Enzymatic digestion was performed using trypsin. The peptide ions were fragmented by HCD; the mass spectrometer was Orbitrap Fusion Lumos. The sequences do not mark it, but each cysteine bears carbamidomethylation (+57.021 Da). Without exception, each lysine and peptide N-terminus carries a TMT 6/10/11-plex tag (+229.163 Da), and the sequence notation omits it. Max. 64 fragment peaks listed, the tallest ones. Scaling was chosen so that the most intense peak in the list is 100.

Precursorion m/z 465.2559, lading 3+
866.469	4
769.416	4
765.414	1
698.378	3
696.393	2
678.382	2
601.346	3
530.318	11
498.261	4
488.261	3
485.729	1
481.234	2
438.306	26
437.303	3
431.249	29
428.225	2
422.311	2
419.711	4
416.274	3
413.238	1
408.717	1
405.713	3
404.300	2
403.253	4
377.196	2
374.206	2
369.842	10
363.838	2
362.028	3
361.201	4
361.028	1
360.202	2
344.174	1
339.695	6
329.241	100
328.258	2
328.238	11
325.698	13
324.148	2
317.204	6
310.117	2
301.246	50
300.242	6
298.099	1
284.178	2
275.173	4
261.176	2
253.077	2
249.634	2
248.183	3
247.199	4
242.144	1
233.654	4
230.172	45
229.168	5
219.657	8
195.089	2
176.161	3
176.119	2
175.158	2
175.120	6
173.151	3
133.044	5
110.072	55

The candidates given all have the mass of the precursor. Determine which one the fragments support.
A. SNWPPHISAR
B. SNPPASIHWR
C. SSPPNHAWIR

B; SNPPASIHWR. Matched b and y ions per candidate: 3 for A, 10 for B and 2 for C.

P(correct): 99%
Interpreted peaks: [(110.072, "imm H"), (175.120, "y1+"), (230.172, "intact tag"), (249.634, "y3++"), (317.204, "b1+"), (344.174, "y2-NH3+"), (361.201, "y2+"), (403.253, "a2+"), (413.238, "b2-H2O+"), (431.249, "b2+"), (481.234, "y3-NH3+"), (498.261, "y3+"), (678.382, "b5-H2O+"), (696.393, "b5+"), (698.378, "y5+"), (765.414, "b6-H2O+"), (769.416, "y6+"), (866.469, "y7+")]
Probably co-isolated: SVNPYLQGQR (3+), giving y3+ 360.202, b2+ 416.274, y4+ 488.261, b3+ 530.318, y5+ 601.346